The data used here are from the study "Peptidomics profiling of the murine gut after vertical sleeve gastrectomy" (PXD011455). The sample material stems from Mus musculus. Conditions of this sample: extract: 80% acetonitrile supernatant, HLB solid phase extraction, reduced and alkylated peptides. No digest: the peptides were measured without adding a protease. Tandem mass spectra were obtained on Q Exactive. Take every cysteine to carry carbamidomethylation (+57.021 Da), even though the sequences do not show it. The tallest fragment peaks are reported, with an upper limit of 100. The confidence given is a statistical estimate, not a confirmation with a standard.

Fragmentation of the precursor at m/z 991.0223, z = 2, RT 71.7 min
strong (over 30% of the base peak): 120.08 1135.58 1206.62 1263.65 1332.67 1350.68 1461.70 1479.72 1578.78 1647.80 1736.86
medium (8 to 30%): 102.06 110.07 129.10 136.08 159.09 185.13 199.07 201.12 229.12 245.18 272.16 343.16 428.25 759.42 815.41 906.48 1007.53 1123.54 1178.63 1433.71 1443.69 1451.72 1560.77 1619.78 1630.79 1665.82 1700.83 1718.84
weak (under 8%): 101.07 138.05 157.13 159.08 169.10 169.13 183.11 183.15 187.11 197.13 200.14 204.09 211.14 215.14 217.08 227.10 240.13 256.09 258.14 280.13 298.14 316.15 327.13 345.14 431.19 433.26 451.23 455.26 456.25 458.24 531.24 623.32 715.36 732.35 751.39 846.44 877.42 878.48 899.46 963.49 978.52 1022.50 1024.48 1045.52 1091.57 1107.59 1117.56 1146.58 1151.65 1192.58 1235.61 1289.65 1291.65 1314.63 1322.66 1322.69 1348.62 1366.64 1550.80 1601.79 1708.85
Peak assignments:
245.18 → y2+
229.12 → b2+
343.16 → b3+
456.25 → b4+
759.42 → b6+
906.48 → b7+
1007.53 → b8+
1135.58 → b9+
1206.62 → b10+
1263.65 → b11+
1350.68 → b12+
1479.72 → b13+
1578.78 → b14+
1665.82 → b15+
1736.86 → b16+
623.32 → b11-H2O++
1332.67 → b12-H2O+
1461.70 → b13-H2O+
1560.77 → b14-H2O+
1647.80 → b15-H2O+
1718.84 → b16-H2O+
201.12 → a2+
428.25 → a4+
1107.59 → a9+
1178.63 → a10+
1322.69 → a12+
1451.72 → a13+
1550.80 → a14+
157.13 → int(AL-CO)
159.08 → int(SA)
169.10 → int(VS-H2O)
185.13 → int(AL)
187.11 → int(VS)
199.07 → int(SE-H2O)
217.08 → int(SE)
240.13 → int(VSA-H2O)
258.14 → int(VSA)
272.16 → int(SAL)
298.14 → int(SEV-H2O)
316.15 → int(SEV)
345.14 → int(AGSE)
102.06 → imm(E)
120.08 → imm(F)
Peptide matches:
* IDNIFRFTQAGSEVSALL | 99%
Mods: none
Chemical formula: C89H141N23O28
Calculated mass: 1980.0316 Da
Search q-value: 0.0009
From protein: ATP synthase F(1) complex catalytic subunit beta, mitochondrial (Atp5f1b, P56480)
Position in protein: 305-322
Species: Mus musculus
Precursor neutral mass: 1980.030 Da
Order not shown by the fragments: I1-D2, F5-R6